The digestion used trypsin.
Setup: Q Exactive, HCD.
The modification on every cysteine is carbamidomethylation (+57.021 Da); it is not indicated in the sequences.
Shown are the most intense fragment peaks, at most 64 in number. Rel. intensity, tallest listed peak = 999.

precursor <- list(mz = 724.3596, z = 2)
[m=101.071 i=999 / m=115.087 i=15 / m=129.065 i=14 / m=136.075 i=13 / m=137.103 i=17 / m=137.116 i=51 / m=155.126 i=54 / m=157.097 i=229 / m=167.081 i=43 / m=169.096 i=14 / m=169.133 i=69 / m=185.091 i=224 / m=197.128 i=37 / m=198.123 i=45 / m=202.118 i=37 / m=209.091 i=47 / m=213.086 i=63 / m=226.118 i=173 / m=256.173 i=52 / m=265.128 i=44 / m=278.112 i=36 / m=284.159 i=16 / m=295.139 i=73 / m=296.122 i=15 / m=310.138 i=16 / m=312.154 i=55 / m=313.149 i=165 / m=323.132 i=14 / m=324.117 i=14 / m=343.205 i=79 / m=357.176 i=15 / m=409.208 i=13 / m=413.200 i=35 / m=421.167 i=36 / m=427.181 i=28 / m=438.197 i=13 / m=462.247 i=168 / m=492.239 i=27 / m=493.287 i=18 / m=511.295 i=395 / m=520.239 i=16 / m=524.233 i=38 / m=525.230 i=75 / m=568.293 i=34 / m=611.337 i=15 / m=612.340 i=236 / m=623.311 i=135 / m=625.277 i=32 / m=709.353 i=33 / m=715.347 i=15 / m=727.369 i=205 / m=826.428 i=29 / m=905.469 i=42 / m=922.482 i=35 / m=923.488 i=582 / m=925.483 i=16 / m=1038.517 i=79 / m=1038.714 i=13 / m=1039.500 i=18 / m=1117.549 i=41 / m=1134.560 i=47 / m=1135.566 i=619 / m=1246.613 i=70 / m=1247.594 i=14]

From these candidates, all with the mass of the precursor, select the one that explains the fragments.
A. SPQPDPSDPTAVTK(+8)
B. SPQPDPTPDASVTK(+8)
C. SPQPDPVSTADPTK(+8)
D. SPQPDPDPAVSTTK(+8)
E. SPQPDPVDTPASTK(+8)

E
The b and y ions that match come to 11 for A, 11 for B, 12 for C, 11 for D and 15 for E.

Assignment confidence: 0.99
Peak labels:
m/z 101.071: immonium Q
m/z 1135.566: y11+
m/z 923.488: y9+
m/z 511.295: y5+
m/z 612.340: y6+
m/z 157.097: a2+
m/z 185.091: b2+
m/z 727.369: y7+
m/z 226.118: PQ internal
m/z 462.247: y9++
m/z 313.149: b3+
m/z 623.311: y12-H2O++
m/z 1038.517: y10+
m/z 343.205: y3+
m/z 525.230: b5+
m/z 295.139: b3-H2O+
m/z 1246.613: y12-NH3+
m/z 169.133: PV-CO internal
m/z 213.086: PD internal
m/z 312.154: DPV internal
m/z 155.126: y1+
m/z 256.173: y2+
m/z 137.116: y1-H2O+
m/z 198.123: PQ-CO internal
m/z 167.081: b2-H2O+
m/z 905.469: y9-H2O+
m/z 1117.549: y11-H2O+
m/z 524.233: PDPVD internal
m/z 197.128: PV internal
m/z 413.200: PVDT internal
m/z 568.293: y11++
m/z 709.353: y7-H2O+
m/z 625.277: PDPVDT internal
m/z 826.428: y8+
m/z 427.181: DPVD internal
m/z 493.287: y5-H2O+
m/z 310.138: PDP internal
m/z 715.347: precursor-H2O++
m/z 296.122: b3-NH3+
m/z 357.176: TPAS internal
m/z 169.096: PA internal
m/z 409.208: PDPV internal
m/z 438.197: PQPD internal